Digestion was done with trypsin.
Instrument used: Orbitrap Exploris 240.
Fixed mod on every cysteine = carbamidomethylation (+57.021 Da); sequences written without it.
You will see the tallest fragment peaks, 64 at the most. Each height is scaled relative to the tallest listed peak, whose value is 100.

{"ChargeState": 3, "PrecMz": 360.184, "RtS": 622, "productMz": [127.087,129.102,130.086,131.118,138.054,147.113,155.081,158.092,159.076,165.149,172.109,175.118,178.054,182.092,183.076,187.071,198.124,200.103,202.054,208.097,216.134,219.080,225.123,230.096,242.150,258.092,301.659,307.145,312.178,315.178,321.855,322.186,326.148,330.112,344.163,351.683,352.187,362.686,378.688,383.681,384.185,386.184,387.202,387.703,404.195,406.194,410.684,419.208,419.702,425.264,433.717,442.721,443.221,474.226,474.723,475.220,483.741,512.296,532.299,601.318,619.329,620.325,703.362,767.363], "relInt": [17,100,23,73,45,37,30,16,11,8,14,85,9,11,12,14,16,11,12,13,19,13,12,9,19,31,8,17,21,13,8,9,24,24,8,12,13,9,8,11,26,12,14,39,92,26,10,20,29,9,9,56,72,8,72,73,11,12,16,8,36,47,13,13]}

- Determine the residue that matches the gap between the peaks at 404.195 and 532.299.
  Observed 128.104, residue mass 128.095, matched to lysine (K).

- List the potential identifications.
  LQAM[Oxidation]SKPCK (confidence 99%)

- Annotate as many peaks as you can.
  129.102 y1-18; 130.086 y1-17; 147.113 y1; 225.123 b2-17; 242.150 b2; 307.145 y2; 351.683 y6-64(2+); 383.681 y6(2+); 386.184 y3-18; 387.202 y7-64(2+); 404.195 y3; 410.684 y7-17(2+); 419.208 y7(2+); 474.226 y8-18(2+); 474.723 y8-17(2+); 532.299 y4; 601.318 y5-18; 619.329 y5

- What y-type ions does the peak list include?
  y1, y2, y3, y4, y5, y6 and y7.

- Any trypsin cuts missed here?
  Zero missed sites.

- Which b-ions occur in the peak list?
  b2.

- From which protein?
  Chaperonin GroEL (groEL, Q5ZXP3, Legionella pneumophila), residues 130 to 138.